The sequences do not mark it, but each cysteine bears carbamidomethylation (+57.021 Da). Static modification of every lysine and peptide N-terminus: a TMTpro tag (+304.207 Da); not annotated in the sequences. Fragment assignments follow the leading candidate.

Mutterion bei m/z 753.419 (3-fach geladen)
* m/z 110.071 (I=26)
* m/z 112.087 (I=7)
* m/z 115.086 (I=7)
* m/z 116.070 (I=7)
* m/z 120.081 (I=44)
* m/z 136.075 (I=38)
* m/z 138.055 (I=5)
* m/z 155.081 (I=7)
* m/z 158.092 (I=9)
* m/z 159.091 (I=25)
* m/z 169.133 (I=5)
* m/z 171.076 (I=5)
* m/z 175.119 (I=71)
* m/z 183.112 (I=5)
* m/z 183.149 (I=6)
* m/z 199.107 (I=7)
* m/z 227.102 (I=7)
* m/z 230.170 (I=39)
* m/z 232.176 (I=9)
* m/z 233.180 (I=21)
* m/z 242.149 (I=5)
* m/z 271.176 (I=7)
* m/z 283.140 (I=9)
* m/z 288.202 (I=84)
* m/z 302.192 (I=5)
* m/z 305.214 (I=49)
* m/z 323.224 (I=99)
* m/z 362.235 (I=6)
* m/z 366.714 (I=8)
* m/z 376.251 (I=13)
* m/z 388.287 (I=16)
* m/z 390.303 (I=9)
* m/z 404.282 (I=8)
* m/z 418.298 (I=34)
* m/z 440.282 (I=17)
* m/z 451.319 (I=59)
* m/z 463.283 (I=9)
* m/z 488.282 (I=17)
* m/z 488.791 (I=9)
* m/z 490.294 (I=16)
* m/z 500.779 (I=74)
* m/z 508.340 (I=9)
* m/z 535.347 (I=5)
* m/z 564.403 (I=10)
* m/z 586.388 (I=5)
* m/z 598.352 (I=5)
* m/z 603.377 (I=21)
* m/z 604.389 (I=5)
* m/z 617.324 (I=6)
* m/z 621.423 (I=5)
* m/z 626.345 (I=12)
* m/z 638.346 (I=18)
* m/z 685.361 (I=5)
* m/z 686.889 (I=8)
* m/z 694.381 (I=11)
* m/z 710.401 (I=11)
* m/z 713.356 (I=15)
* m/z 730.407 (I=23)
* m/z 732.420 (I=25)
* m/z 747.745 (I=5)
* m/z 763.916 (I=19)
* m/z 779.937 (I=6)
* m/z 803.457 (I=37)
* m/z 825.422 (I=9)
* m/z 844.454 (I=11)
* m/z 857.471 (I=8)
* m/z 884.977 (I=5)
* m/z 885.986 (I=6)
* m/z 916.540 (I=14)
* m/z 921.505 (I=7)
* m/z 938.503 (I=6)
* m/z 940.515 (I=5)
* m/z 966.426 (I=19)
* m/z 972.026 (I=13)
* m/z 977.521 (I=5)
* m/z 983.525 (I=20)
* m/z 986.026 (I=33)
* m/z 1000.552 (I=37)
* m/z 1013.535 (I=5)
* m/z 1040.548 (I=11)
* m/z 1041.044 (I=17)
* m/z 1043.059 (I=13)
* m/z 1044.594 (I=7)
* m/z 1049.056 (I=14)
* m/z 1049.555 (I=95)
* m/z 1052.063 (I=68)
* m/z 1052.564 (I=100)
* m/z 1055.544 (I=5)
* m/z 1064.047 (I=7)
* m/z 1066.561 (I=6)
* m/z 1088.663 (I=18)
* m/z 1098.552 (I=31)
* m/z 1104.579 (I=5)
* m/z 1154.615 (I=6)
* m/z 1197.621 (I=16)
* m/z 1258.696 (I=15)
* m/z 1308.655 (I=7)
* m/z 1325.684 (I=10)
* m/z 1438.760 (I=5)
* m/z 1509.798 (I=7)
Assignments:
- y_1, 175.12
- y_2, 288.20
- y_4, 488.28
- y_5, 617.32
- y_6, 730.41
- y_9, 1000.55
- y_9²⁺, 500.78
- y_14²⁺, 763.92
- y_16²⁺, 884.98
- b_1, 362.24
- b_2, 490.29
- b_3, 603.38
- b_4, 732.42
- b_5, 803.46
- b_6, 916.54
- b_7, 1044.59
- b_9, 1258.70
- b_14²⁺, 885.99
- b_15²⁺, 921.51
- b_16²⁺, 986.03
- y_1-NH3, 158.09
- y_2-NH3, 271.18
- y_9-NH3, 983.53
- y_10-NH3, 1098.55
- y_11-NH3, 1197.62
- y_12-NH3, 1325.68
- y_13-NH3, 1438.76
- y_14-NH3, 1509.80
- prec-NH3³⁺, 747.75
- imm R-NH3, 112.09
- intact tag, 305.21
Leading candidate: GQLEALQVDGGRLEAELR
Assignment confidence: confident, 99%
Alternatives: n/a
Modified residues: only the fixed ones
Elemental formula: C90[13C]7H165N27[15N]2O32
Backbone bonds with an ion: 14 of 17
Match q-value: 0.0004
Taxon: Homo sapiens
Precursor neutral mass: 2257.235 Da
Order taken from the database: V8-D9, G10-R12

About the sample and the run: The sample originates from Homo sapiens. Enzyme used for proteolysis: trypsin. Instrument used: Orbitrap Exploris 480. Fragmentation used: HCD.